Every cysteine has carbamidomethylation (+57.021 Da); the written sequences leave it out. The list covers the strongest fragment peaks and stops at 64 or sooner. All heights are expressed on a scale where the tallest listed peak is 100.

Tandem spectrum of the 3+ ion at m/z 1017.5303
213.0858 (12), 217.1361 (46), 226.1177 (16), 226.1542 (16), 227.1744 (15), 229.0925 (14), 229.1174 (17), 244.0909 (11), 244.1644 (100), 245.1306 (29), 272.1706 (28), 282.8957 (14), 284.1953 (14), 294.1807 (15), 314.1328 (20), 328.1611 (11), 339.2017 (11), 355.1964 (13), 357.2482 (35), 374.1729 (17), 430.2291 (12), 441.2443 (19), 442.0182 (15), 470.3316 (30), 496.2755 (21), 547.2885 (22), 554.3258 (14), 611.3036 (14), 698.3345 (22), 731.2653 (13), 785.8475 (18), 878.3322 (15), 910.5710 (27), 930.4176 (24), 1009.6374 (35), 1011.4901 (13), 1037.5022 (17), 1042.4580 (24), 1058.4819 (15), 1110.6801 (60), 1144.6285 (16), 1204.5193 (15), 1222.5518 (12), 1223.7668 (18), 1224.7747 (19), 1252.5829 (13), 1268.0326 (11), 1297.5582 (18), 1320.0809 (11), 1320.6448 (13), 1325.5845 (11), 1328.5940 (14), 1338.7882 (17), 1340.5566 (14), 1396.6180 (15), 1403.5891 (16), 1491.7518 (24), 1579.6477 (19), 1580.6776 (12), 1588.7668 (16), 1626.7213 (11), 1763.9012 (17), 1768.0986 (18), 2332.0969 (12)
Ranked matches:
#1 TTECSSTFKPLGSSAGTDITVNNVILLPK 0.90
Mods: only the fixed ones | Monoisotopic mass: 3049.5642 Da | Intensity explained: 35% | Bonds covered: 9 of 28 | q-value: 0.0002 | Source protein: WD40 repeat-containing protein SMU1 (SMU1, A0A671UDJ6) | Taxon: Sparus aurata
Peak labels:
- 226.1542: y2-H2O+
- 244.1644: y2+
- 314.1328: b3-H2O+
- 328.1611: int(VNN)
- 355.1964: int(PLGS)
- 357.2482: y3+
- 441.2443: int(NNVI)
- 470.3316: y4+
- 910.5710: y8+
- 1009.6374: y9+
- 1110.6801: y10+
- 1223.7668: y11+
- 1224.7747: y11+ isotope
- 1252.5829: b11+
- 1338.7882: y12+

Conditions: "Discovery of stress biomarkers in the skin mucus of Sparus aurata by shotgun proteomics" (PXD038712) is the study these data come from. The analysed material came from Sparus aurata. Sample conditions: material: skin mucus; treatment: hypoxia. Proteins were digested with trypsin. Recorded on Q Exactive.